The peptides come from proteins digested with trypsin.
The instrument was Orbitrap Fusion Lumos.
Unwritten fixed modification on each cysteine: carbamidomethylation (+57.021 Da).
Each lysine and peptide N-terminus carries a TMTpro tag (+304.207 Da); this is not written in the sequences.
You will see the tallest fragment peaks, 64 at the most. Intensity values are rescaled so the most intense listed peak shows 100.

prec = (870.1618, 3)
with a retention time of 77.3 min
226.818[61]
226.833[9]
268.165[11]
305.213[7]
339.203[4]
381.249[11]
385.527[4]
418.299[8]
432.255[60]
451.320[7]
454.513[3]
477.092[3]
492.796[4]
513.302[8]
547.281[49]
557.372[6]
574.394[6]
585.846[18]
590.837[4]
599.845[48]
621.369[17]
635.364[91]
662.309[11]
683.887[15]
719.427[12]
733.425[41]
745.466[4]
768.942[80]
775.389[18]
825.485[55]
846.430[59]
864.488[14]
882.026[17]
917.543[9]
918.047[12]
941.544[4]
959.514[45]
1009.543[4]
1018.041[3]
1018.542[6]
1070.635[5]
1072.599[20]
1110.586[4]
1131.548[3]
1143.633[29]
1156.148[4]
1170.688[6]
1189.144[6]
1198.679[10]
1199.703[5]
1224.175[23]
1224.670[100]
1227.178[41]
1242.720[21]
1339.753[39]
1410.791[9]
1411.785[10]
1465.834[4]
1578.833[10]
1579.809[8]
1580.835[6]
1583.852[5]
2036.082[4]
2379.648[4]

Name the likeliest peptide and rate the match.
LRPPSQSQAPVALIAIDDASVR (prob. 99%)

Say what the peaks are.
[(268.17, "int APV"), (305.21, "intact tag"), (339.20, "int APVA"), (381.25, "int PVAL"), (418.30, "b(1)"), (432.26, "y(4)"), (547.28, "y(5)"), (557.37, "b(2)-NH3"), (574.39, "b(2)"), (590.84, "b(8)-H2O^2+"), (599.85, "b(8)^2+"), (635.36, "b(9)^2+"), (662.31, "y(6)"), (683.89, "b(10)^2+"), (733.43, "b(11)^2+"), (768.94, "b(12)^2+"), (775.39, "y(7)"), (825.49, "b(13)^2+"), (846.43, "y(8)"), (864.49, "precursor-NH3^3+"), (882.03, "b(14)^2+"), (917.54, "b(15)^2+"), (918.05, "b(15)^2+ 13C"), (959.51, "y(9)"), (1018.04, "y(20)^2+"), (1018.54, "y(20)^2+ 13C"), (1072.60, "y(10)"), (1143.63, "y(11)"), (1170.69, "a(8)"), (1198.68, "b(8)"), (1339.75, "y(13)"), (1410.79, "y(14)"), (1411.79, "y(14) 13C"), (1465.83, "b(11)")]